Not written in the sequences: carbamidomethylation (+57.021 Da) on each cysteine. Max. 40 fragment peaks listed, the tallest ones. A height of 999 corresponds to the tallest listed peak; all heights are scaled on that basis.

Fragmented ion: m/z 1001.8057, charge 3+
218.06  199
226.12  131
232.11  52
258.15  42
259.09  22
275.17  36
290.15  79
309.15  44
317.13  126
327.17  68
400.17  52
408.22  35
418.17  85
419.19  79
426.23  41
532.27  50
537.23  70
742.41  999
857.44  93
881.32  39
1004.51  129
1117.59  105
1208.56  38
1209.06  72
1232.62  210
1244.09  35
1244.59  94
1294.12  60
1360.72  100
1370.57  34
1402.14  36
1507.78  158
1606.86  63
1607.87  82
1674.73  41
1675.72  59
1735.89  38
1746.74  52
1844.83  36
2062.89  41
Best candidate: TVGCVAGDEESYEVFKDLFDPIIEDR [near certain, 99%]
Modifications: only the fixed ones | Molecular formula: C132H199N31O47S | Calculated mass: 3002.3855 Da | Matched intensity: 78% | Neutral mass: 3002.395 Da
Peak annotations:
218.06  199 internal GC
226.12  131 unassigned
232.11  52 unassigned
258.15  42 b3
259.09  22 internal EE
275.17  36 unassigned
290.15  79 y2
309.15  44 unassigned
317.13  126 internal VGC
327.17  68 unassigned
400.17  52 b4-H2O
408.22  35 unassigned
418.17  85 b4
419.19  79 y3
426.23  41 unassigned
532.27  50 y4
537.23  70 unassigned
742.41  999 y6
857.44  93 y7
881.32  39 unassigned
1004.51  129 y8
1117.59  105 y9
1208.56  38 y20^2+
1209.06  72 y20^2+ isotope
1232.62  210 y10
1244.09  35 y21^2+
1244.59  94 y21^2+ isotope
1294.12  60 unassigned
1360.72  100 y11
1370.57  34 unassigned
1402.14  36 y24^2+
1507.78  158 y12
1606.86  63 y13
1607.87  82 y13 isotope
1674.73  41 unassigned
1675.72  59 unassigned
1735.89  38 y14
1746.74  52 unassigned
1844.83  36 unassigned
2062.89  41 unassigned

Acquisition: The origin of the sample is Homo sapiens. Sample conditions: material: colon mucosa biopsy; clinical group: rheumatoid arthritis, gastrointestinal healthy; method: label-free LC-MS/MS, Q Exactive Plus, positive DDA. The spectra were recorded with HCD fragmentation.